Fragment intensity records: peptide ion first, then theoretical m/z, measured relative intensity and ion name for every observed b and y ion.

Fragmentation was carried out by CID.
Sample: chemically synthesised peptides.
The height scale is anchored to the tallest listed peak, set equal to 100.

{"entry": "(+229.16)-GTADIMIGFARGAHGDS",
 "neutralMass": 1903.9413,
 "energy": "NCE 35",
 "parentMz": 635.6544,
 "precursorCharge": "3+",
 "x": [415.157,459.276,486.194,487.726,543.216,544.268,574.303,609.788,666.330,681.874,687.387,699.317,710.384,723.843,745.903,770.354,809.886,814.432,818.428,842.943,900.457,917.422,931.512,974.444,988.534,1087.528],
 "ab": [11,4,4,13,40,12,36,41,16,17,41,7,9,3,100,8,1,39,48,1,1,11,7,29,5,8],
 "ann": ["y4","b3","y5","y10^2+","y6","y11^2+","b4","y12^2+","y13^2+","b11^2+","b5","y7","b12^2+","y14^2+","b13^2+","y8","y16^2+","b14^2+","b6","b15^2+","b16^2+","y9","b7","y10","b8","y11"]}

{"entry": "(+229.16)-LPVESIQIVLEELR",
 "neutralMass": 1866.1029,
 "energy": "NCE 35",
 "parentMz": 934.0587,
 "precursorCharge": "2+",
 "x": [288.203,343.254,417.246,440.307,539.375,546.288,659.372,668.418,755.450,758.441,762.935,868.534,871.525,996.593,999.583,1109.677,1112.667,1199.699,1208.745,1321.829,1328.742,1427.810,1450.872,1524.863,1579.914,1692.999],
 "ab": [3,32,3,1,4,2,5,12,7,10,3,6,7,7,16,7,22,16,9,3,8,2,5,100,7,3],
 "ann": ["y2","b1","y3","b2","b3","y4","y5","b4","b5","y6","y13^2+","b6","y7","b7","y8","b8","y9","y10","b9","b10","y11","y12","b11","y13","b12","b13"]}

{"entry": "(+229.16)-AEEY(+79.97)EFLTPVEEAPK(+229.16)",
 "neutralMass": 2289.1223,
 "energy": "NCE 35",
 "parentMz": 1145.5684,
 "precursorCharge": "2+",
 "x": [376.276,430.250,473.328,544.366,559.292,673.408,744.911,802.322,866.426,901.519,930.947,931.365,995.468,998.572,1078.433,1099.620,1191.517,1212.704,1292.565,1359.772,1389.618,1488.686,1617.729,1731.844,1746.771,1817.808,1860.887,1914.861],
 "ab": [11,6,44,15,6,11,1,20,3,4,2,19,2,100,27,40,42,14,16,12,1,12,6,3,11,18,1,2],
 "ann": ["y1","b2","y2","y3","b3","y4","y11^2+","b4","y12^2+","y6","y13^2+","b5","y14^2+","y7","b6","y8","b7","y9","b8","y10","b9","b10","b11","y12","b12","b13","y13","b14"]}

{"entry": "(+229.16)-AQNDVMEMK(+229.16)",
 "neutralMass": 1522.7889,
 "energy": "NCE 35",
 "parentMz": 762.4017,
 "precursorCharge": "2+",
 "x": [301.207,376.276,429.266,507.316,543.309,636.359,658.336,757.404,767.399,866.468,888.445,981.495,1017.487,1095.538,1148.528,1223.596],
 "ab": [11,17,11,45,7,16,100,4,6,67,13,9,34,13,14,11],
 "ann": ["b1","y1","b2","y2","b3","y3","b4","b5","y4","y5","b6","y6","b7","y7","b8","y8"]}

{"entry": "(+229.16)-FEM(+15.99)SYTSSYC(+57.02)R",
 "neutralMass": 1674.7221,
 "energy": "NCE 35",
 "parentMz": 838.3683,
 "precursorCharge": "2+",
 "x": [335.150,377.239,498.213,506.281,512.214,585.245,650.253,653.317,672.277,740.349,773.325,903.412,936.388,1004.460,1023.420,1091.492,1170.455,1178.524,1299.498,1341.587,1501.618],
 "ab": [7,39,13,100,2,17,3,19,30,17,52,31,29,29,43,16,44,9,38,16,19],
 "ann": ["y2","b1","y3","b2","y8^2+","y4","y10^2+","b3","y5","b4","y6","b5","y7","b6","y8","b7","y9","b8","y10","b9","b10"]}

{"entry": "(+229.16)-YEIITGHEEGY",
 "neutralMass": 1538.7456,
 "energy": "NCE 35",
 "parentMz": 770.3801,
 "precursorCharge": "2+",
 "x": [239.103,393.234,509.746,522.276,586.811,634.247,635.360,651.332,679.843,691.268,748.444,792.316,849.492,905.400,906.513,1018.484,1043.572,1172.615],
 "ab": [1,1,1,35,52,6,13,100,70,7,25,9,15,4,24,2,14,2],
 "ann": ["y2","b1","y9^2+","b2","b8^2+","y5","b3","b9^2+","b10^2+","y6","b4","y7","b5","y8","b6","y9","b7","b8"]}

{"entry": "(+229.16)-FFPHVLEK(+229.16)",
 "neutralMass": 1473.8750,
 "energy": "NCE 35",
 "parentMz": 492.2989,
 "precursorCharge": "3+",
 "x": [359.239,376.276,377.239,379.713,429.247,485.789,505.318,524.307,550.311,618.402,621.360,717.471,758.419],
 "ab": [1,10,2,100,59,10,26,12,7,56,9,17,9],
 "ann": ["y4^2+","y1","b1","b4^2+","b5^2+","b6^2+","y2","b2","b7^2+","y3","b3","y4","b4"]}

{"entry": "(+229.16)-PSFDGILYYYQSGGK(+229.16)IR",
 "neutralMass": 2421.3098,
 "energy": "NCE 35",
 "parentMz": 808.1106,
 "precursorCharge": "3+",
 "x": [327.223,380.256,414.255,423.772,487.801,561.323,569.333,645.461,650.864,676.350,702.482,732.396,733.372,759.504,788.938,845.480,846.536,873.991,931.504,959.540,974.594,1005.038,1048.554,1068.064,1122.603,1124.606,1137.658,1285.667,1300.721,1448.730,1463.784,1576.869,1746.974],
 "ab": [3,3,6,6,6,10,11,5,13,59,10,21,24,30,29,5,52,100,16,43,17,16,5,14,25,30,22,13,14,5,8,6,2],
 "ann": ["b1","y5^2+","b2","y6^2+","y7^2+","b3","y8^2+","y3","y9^2+","b4","y4","y10^2+","b5","y5","y11^2+","y12^2+","y6","y13^2+","y14^2+","b7","y7","y15^2+","y16^2+","b15^2+","b8","b16^2+","y8","b9","y9","b10","y10","y11","y13"]}

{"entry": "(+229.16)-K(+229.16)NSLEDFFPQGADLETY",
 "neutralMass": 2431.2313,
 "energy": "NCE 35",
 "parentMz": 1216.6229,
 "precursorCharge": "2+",
 "x": [587.428,701.471,711.320,720.400,768.341,768.927,788.503,832.956,861.467,896.400,896.985,901.587,954.499,993.452,1011.041,1030.630,1075.562,1126.086,1140.521,1145.657,1287.589,1292.725,1439.793,1536.846,1664.905,1721.926,1792.963,1907.990],
 "ab": [5,3,11,15,6,3,3,14,10,2,17,5,80,50,15,14,55,23,10,55,6,25,100,3,9,2,2,1],
 "ann": ["b1","b2","y6","b8^2+","y7","b9^2+","b3","b10^2+","b11^2+","y8","b12^2+","b4","b13^2+","y9","b14^2+","b5","b15^2+","b16^2+","y10","b6","y11","b7","b8","b9","b10","b11","b12","b13"]}

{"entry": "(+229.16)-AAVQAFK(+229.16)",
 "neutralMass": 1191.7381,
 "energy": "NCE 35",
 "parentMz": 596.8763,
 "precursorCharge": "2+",
 "x": [301.207,361.724,372.244,376.276,411.258,446.776,471.313,523.344,599.371,670.409,722.440,817.477,821.508,892.545],
 "ab": [53,3,77,99,1,10,97,73,7,59,100,49,67,83],
 "ann": ["b1","y4^2+","b2","y1","y5^2+","y6^2+","b3","y2","b4","b5","y4","b6","y5","y6"]}

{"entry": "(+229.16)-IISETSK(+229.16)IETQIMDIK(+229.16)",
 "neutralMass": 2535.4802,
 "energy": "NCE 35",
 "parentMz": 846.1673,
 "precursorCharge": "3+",
 "x": [343.254,376.276,456.338,488.789,489.360,539.312,543.370,603.834,604.387,609.379,660.376,665.921,672.413,730.442,735.427,773.461,780.966,839.005,860.493,882.521,901.537,933.045,967.058,976.570,997.566,1024.571,1041.082,1077.618,1081.113,1097.624,1206.660,1217.751,1319.744,1330.835,1459.877],
 "ab": [14,31,10,3,49,3,6,5,14,21,3,18,11,39,30,10,23,1,3,7,33,17,16,7,7,100,15,16,9,33,10,5,5,3,2],
 "ann": ["b1","y1","b2","y6^2+","y2","y7^2+","b3","y8^2+","y3","b7^2+","y9^2+","b8^2+","b4","b9^2+","y4","b5","b10^2+","y10^2+","b6","y11^2+","b12^2+","y12^2+","b13^2+","y6","y13^2+","b14^2+","y14^2+","y7","b15^2+","y15^2+","y8","b7","y9","b8","b9"]}